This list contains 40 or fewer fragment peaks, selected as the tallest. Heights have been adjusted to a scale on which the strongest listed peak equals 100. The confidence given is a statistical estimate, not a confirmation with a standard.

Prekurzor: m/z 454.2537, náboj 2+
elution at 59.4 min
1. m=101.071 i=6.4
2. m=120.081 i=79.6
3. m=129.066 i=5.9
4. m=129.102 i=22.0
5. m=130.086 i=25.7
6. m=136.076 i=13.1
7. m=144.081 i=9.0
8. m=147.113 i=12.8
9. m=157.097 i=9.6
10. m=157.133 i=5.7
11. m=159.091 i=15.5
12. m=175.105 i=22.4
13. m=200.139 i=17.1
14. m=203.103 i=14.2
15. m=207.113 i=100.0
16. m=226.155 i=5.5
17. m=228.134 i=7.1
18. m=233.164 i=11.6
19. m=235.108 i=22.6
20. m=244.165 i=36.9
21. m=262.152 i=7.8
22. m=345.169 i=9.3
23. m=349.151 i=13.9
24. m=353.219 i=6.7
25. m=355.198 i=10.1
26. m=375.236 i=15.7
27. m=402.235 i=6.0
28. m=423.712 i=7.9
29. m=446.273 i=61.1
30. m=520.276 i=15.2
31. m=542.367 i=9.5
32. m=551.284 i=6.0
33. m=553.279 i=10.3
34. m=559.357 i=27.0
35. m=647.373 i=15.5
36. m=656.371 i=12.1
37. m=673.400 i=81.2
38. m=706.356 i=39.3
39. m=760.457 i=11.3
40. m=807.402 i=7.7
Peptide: SFNIAISR
Reliability: 99%
Modified residues: none | Molecular formula: C40H66N12O12 | Theoretical neutral mass: 906.4923 Da | Error: +0.6 ppm | Matched intensity: 55% | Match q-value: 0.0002 | Neutral mass: 906.493 Da | Residues whose order the peaks leave open: S1-F2, S7-R8
Assigned peaks:
120.081 immonium F
200.139 int NI-CO
207.113 a2
228.134 int NI
235.108 b2
262.152 y2
349.151 b3
375.236 y3
446.273 y4
559.357 y5
656.371 y6-NH3
673.400 y6

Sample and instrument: Protease used: trypsin. The fragmentation method was HCD, and the measurements were made on Orbitrap Exploris 480.